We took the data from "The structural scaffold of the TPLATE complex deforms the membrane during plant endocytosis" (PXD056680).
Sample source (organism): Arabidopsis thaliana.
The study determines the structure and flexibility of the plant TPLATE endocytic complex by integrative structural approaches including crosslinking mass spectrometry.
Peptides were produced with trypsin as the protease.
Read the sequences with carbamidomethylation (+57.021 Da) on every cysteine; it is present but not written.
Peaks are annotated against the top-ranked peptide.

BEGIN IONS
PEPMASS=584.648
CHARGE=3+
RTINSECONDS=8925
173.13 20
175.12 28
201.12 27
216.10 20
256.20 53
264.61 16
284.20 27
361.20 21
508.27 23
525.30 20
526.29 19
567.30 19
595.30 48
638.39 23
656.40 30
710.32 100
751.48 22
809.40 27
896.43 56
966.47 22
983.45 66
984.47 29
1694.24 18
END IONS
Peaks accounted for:
- 175.12: y1 +R
- 361.20: y2 +W
- 508.27: y3 +F
- 595.30: y4 +S
- 710.32: y5 +D
- 809.40: y6 +V
- 896.43: y7 +S
- 983.45: y8 +S
- 656.40: b6
- 525.30: b5-H2O
- 526.29: b5-NH3
- 638.39: b6-H2O
- 751.48: b7-H2O
- 201.12: LS internal
Top candidate: QLSTLLLSSVDSFWR
Match confidence: near certain
Mods: none
Elemental formula: C80H126N20O24
Monoisotopic mass: 1750.9254 Da
Share of listed intensity explained: 70%
Bond coverage: 9 of 14
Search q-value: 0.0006
Residues the ladder does not order: Q1-L6